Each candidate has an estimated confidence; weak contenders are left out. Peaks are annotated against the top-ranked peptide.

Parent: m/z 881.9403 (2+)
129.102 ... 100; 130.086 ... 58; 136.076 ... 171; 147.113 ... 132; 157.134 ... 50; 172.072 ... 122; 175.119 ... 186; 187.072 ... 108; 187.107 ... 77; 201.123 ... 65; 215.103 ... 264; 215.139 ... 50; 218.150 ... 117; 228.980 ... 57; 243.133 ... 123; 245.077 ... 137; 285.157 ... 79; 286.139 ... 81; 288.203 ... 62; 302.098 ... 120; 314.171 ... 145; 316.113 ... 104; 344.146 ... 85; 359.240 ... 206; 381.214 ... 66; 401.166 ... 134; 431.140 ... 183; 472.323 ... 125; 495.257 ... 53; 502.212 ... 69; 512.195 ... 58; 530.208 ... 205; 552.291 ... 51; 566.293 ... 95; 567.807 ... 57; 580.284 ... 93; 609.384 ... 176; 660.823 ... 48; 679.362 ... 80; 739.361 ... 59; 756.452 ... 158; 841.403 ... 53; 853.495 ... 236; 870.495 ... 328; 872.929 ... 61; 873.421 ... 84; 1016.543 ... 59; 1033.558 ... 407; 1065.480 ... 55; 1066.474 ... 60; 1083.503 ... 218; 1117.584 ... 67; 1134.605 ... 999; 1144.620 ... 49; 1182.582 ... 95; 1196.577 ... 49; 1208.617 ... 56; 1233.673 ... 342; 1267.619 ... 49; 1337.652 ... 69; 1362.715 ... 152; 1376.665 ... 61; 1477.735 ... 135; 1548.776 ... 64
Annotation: 175.119 y1 +R, 288.203 y2 +L, 359.240 y3 +A, 472.323 y4 +I, 609.384 y5 +H, 756.452 y6 +F, 870.495 y7 +N, 1033.558 y8 +Y, 1134.605 y9 +T, 567.807 y9 2+, 1233.673 y10 +V, 1362.715 y11 +E, 1477.735 y12 +D, 1548.776 y13 +A, 215.103 b2 +VD, 286.139 b3 +A, 401.166 b4 +D, 530.208 b5 +E, 1117.584 y9-NH3, 512.195 b5-H2O, 187.107 a2, 502.212 a5, 872.929 precursor-H2O 2+, 873.421 precursor-NH3 2+, 187.072 int(DA), 201.123 int(VT), 245.077 int(DE), 302.098 int(DAD), 316.113 int(ADE), 344.146 int(DEV), 431.140 int(DADE), 136.076 imm. Y
Plausible peptides:
  VDADEVTYNFHIALR | highly likely, 90%
  VDADEVTYNFHIAIR | less likely, 10%
Modifications: none
Precursor error: -1.4 ppm
Explained intensity: 67%
Backbone bonds with an ion: 13 of 14
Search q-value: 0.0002

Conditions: Recorded for this sample: organism: Metallosphaera javensis and Candidatus Micrarchaeota ARM-1; material: whole cells; treatment: co-culture with symbiont ARM-1. enzyme=trypsin. Precursors were fragmented using HCD; instrument: Orbitrap Exploris 480.